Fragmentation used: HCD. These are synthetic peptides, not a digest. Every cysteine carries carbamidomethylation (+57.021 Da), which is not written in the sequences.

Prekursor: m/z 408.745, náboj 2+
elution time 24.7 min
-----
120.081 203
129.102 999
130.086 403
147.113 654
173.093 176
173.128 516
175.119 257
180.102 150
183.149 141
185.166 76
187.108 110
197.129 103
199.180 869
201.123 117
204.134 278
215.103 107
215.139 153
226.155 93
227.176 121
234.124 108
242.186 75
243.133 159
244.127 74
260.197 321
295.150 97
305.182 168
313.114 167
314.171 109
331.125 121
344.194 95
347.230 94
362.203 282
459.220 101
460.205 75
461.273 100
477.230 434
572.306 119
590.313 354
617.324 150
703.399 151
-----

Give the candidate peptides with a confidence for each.
IILDGTGK [confident]

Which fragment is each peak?
129.102 is y(1)-H2O | 130.086 is y(1)-NH3 | 147.113 is y(1) | 173.093 is y(4)-NH3(2+) | 187.108 is y(2)-NH3 | 199.180 is a(2) | 204.134 is y(2) | 227.176 is b(2) | 305.182 is y(3) | 331.125 is internal DGTG | 344.194 is y(4)-H2O | 362.203 is y(4) | 459.220 is y(5)-H2O | 460.205 is y(5)-NH3 | 477.230 is y(5) | 572.306 is y(6)-H2O | 590.313 is y(6) | 703.399 is y(7)